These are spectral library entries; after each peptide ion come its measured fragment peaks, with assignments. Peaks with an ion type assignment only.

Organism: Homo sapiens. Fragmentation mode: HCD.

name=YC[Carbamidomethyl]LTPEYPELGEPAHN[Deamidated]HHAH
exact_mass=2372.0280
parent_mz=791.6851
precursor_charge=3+
       m/z      I [%]        Ion
--------------------------------
   110.071          8     imm(H)
   133.044          3 imm(C(cam))
   136.076         72     imm(Y)
   156.077         31         y1
   171.113          4    int. LG
   181.097         73 int. TP-H2O
   199.108         27    int. TP
   209.103          9     y2-H2O
   215.139         14    int. LT
   227.103         72    int. PE
   227.114         16         y2
   246.127         13 int. C[Carbamidomethyl]L-CO
   253.094          3 int. HN[Deamidated]
   274.122         10 int. C[Carbamidomethyl]L
   275.126         10    int. HH
   296.107         28         a2
   310.141          4 int. TPE-H2O
   324.102        100         b2
   328.151         18   int. TPE
   340.187         11   int. PEL
   357.160         11 int. C[Carbamidomethyl]LT-H2O
   364.173         19         y3
   375.170         16 int. C[Carbamidomethyl]LT
   390.167         44   int. PEY
   437.185         21         b3
   461.190          4 int. AHN[Deamidated]H
   483.222          3     y4-H2O
   491.213          5  int. TPEY
   501.232         37         y4
   520.223          5     b4-H2O
   526.252         13 int. PELGE
   538.234         12         b4
   558.241          4 int. PAHN[Deamidated]H
   610.779          6     y11 2+
   616.260         31         y5
   695.299          4 int. PAHN[Deamidated]HH
   714.824          4 y13-H2O 2+
   723.830         22     y13 2+
   729.343          6 int. PEYPEL
   753.318         12         y6
   796.351          4 y14-H2O 2+
   805.361          8     y14 2+
   805.861         11 y14 2+ iso1
   909.388          5     b7-H2O
   918.412          9     y16 2+
   921.409         44         y8
  1050.444          5         y9
  1089.453          4    y10-H2O
  1107.471         22        y10
  1220.555         19        y11
  1428.647          9    y13-H2O
  1429.632          3    y13-NH3
  1446.655         38        y13
Certainty: very high

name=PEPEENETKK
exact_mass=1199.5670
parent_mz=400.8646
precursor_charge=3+
       m/z      I [%]        Ion
--------------------------------
   101.108          2     imm(K)
   102.056         48     imm(E)
   129.103         45     y1-H2O
   130.086         12     y1-NH3
   147.113         20         y1
   188.632          2      y3 2+
   199.108         93         a2
   209.092          7     b2-H2O
   213.087          3 int. ET-H2O
   226.082          3 int. EN-H2O
   227.103         91         b2
   230.150          9    int. TK
   231.097          2    int. ET
   241.082          5 int. EE-H2O
   244.093          2    int. EN
   244.148          7  y4-H2O 2+
   259.093          2    int. EE
   275.208          7         y2
   293.147          2      y7 3+
   310.174          3      y5 2+
   324.156          7         b3
   338.135          5 int. EPE-H2O
   356.145         17   int. EPE
   358.245          2     y3-H2O
   359.193          2   int. ETK
   365.690          2  y6-H2O 2+
   376.255         19         y3
   394.860          2   p-H2O 3+
   395.187          5   p-NH3 3+
   430.211          2  y7-H2O 2+
   439.217          2      y7 2+
   453.198         19         b4
   470.188          7  int. PEEN
   478.738         12  y8-H2O 2+
   479.230          8  y8-NH3 2+
   487.288         10     y4-H2O
   487.743        100      y8 2+
   505.299         13         y4
   543.258         10  y9-H2O 2+
   552.265          2      y9 2+
   582.240          9         b5
   599.230          2 int. PEENE
   602.314          3     y5-NH3
   619.341         14         y5
   730.373          5     y6-H2O
   731.355          2     y6-NH3
   748.383         21         y6
   859.415          6     y7-H2O
   860.399          2     y7-NH3
   877.425         20         y7
Certainty: very high

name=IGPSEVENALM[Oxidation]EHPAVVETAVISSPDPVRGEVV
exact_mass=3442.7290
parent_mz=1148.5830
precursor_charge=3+
       m/z      I [%]        Ion
--------------------------------
   127.087          8 int. GP-CO
   155.082         11    int. GP
   157.097          6 int. PS-CO
   167.082          5 int. PS-H2O
   185.092         11    int. PS
   224.104          8 int. GPS-H2O
   229.119          7    int. EV
   242.114          9   int. GPS
   244.093          5    int. EN
   268.165         15         b3
   296.124         11 int. PSE-H2O
   314.135         17   int. PSE
   337.189          5     b4-H2O
   343.162          5   int. VEN
   355.198          5         b4
   371.157          9  int. GPSE
   385.209          6     y4-H2O
   413.204          9  int. PSEV
   428.214          5  int. ENAL
   456.246         12         a5
   466.227         11     b5-H2O
   484.241          9         b5
   539.294          6 int. PVRGE
   542.250          6 int. PSEVE
   559.318         11         y5
   565.300          6     b6-H2O
   583.308          7         b6
   755.440        100         y7
   809.369          5     b8-NH3
   880.411          7     b9-NH3
   967.521         35         y9
  1001.486          6 b19-H2O 2+
  1054.552         21        y10
  1141.586         45        y11
  1254.669         70        y12
  1353.738         38        y13
  1424.779         16        y14
  1480.765          8     y28 2+
  1525.820         15        y15
  1654.863         14        y16
  1753.936         13        y17
Certainty: very high